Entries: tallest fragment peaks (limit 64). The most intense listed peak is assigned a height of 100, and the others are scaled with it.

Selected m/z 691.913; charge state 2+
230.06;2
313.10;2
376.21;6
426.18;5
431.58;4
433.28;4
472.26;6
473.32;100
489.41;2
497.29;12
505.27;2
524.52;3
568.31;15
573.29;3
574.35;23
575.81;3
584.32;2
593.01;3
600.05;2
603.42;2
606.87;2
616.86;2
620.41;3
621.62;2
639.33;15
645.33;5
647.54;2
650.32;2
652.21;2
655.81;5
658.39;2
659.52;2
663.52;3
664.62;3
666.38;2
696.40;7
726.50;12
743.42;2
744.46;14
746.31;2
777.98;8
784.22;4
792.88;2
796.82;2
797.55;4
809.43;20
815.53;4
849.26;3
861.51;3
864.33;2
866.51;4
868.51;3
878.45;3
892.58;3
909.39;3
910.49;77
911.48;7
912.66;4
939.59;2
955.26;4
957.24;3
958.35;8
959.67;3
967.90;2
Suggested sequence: [+42.0106]-AAQLAAAGLTPK[+229.1629], firm
Mods: acetylation on the N-terminus and a TMT 6/10/11-plex tag on K12; Formula: C59[13C]4H108N15[15N]O18; Calculated mass: 1381.8132 Da; Intensity explained: 71%; Cleavages seen: 9 of 11; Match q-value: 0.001; Protein: Uncharacterized protein (PECAL_4P14090, A0A8J2X4E6)
Fragment annotation: 376.21 y(1)+ +K[+229.1629] | 473.32 y(2)+ +P | 574.35 y(3)+ +T | 744.46 y(5)+ +GL | 815.53 y(6)+ +A | 313.10 b(3)+ +[+42.0106]-AAQ | 426.18 b(4)+ +L | 497.29 b(5)+ +A | 568.31 b(6)+ +A | 639.33 b(7)+ +A | 696.40 b(8)+ +G | 809.43 b(9)+ +L | 910.49 b(10)+ +T | 726.50 y(5)-H2O+ | 797.55 y(6)-H2O+ | 868.51 y(7)-H2O+ | 939.59 y(8)-H2O+ | 892.58 b(10)-H2O+ | 911.48 b(10)+ isotope

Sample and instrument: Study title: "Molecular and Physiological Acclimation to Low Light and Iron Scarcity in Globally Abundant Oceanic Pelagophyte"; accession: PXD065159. Taxon: Pelagomonas calceolata. Conditions of this sample: strain: CCMP1756; material: cells; medium: Aquil synthetic seawater; mixed conditions: iron replete, deplete and resupply at high and low light, day and night, plus pooled reference; fraction: 10. The digest was prepared with trypsin. Instrument: LTQ Orbitrap Velos; fragmentation: CID. Fragment tolerance: 0.5 m/z.